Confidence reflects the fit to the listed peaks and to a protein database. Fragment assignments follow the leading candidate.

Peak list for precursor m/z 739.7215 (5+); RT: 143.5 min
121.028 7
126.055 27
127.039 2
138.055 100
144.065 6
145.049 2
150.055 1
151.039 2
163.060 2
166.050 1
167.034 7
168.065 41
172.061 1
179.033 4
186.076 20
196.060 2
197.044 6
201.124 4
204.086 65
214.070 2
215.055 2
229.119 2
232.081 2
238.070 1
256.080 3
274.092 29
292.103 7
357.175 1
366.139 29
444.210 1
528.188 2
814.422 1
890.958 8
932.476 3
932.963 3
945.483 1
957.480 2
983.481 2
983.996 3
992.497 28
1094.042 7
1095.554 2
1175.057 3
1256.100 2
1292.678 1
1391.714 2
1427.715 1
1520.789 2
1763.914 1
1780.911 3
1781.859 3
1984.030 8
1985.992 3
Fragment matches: 229.12 is b2 +DL; 357.18 is b3 +Q; 444.21 is b4 +S; 1391.71 is b12; 1520.79 is b13 +E; 201.12 is a2; 138.06 is HexNAc fragment; 144.07 is HexNAc fragment; 168.07 is HexNAc-2H2O; 186.08 is HexNAc-H2O; 204.09 is HexNAc; 274.09 is NeuAc-H2O; 292.10 is NeuAc; 366.14 is HexHexNAc; 528.19 is Hex2HexNAc; 890.96 is Y0^2; 992.50 is Y1^2; 1094.04 is Y2^2; 1175.06 is Y3^2; 1256.10 is Y4^2; 1780.91 is Y0
ID: DLQSLEDILHQVEN[Glycan:HexNAc4Hex5NeuAc1]K - 90%
Calculated monoisotopic mass: 3693.5773 Da; Precursor error: -1.7 ppm; Bond coverage: 5 of 14; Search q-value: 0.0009; Protein match: Fibrinogen gamma chain (FGG, P02679); Observed mass: 3693.571 Da; Stretches of unproven order: D1-L2, L5-V12, N14-K15

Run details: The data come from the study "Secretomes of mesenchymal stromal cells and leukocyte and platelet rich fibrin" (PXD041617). The origin of the sample is Homo sapiens. Conditioned media (48 h supplement-free culture or L-PRF), 3 kDa ultrafiltration, BCA assay, 10 µg protein trypsin digested; 0.5 µg peptides on Ultimate 3000 nano-LC with Orbitrap Exploris 480, label-free quantitation. Enzyme used for proteolysis: trypsin. MS/MS fragmentation: HCD.